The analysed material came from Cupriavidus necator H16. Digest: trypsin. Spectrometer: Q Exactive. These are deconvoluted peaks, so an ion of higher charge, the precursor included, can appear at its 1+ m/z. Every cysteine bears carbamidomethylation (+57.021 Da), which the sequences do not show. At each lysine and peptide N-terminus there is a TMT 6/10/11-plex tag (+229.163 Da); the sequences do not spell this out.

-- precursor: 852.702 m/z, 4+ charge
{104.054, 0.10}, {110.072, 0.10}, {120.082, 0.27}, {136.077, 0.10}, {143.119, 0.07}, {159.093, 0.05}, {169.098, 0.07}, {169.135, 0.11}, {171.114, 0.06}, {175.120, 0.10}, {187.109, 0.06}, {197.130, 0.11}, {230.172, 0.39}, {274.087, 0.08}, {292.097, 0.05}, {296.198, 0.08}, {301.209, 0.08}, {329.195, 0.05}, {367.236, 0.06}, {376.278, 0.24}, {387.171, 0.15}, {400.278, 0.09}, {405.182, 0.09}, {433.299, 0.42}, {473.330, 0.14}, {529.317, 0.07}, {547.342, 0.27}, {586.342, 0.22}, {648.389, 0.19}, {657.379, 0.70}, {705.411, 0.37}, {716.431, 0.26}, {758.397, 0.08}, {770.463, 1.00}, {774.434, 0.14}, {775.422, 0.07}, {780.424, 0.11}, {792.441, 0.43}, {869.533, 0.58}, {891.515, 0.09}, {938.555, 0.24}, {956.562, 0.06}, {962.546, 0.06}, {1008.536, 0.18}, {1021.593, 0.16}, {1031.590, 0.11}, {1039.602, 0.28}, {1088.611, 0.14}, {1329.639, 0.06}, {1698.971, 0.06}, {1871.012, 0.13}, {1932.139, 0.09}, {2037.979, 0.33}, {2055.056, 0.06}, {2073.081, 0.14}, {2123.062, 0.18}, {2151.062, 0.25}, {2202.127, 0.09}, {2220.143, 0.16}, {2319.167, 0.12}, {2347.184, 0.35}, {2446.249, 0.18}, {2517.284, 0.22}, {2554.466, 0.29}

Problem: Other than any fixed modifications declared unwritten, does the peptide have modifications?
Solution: Modifications to report: none.

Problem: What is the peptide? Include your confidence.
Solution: AVGEAIVSTMFSDGDDGRIPVVAVSGTNGK
Est. probability: 99%

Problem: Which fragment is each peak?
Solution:
ion	m/z
M immonium	104.05
F immonium	120.08
internal VA-CO	143.12
internal VS-H2O	169.10
internal PV-CO	169.14
internal VA	171.11
internal VS	187.11
internal PV	197.13
intact tag	230.17
internal PVV	296.20
b1	301.21
internal PVVA	367.24
y1	376.28
b2	400.28
y2	433.30
y3	547.34
b4	586.34
y4	648.39
b5	657.38
y5	705.41
b6	770.46
y6-H2O	774.43
y6-NH3	775.42
y6	792.44
b7	869.53
y7	891.52
b8-H2O	938.56
b8	956.56
y8	962.55
b9-H2O	1039.60
y15	1698.97
y17	1871.01
b18	2037.98
y19-H2O	2055.06
y19	2073.08
a19	2123.06
b19	2151.06
y20-H2O	2202.13
y20	2220.14
b21	2347.18
b22	2446.25
b23	2517.28

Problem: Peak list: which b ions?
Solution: b1, b2, b4, b5, b6, b7, b8, b18, b19, b21, b22 and b23.

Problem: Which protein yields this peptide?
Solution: Cyanophycin synthetase (cphA, Q0KDK0), residues 452 to 481.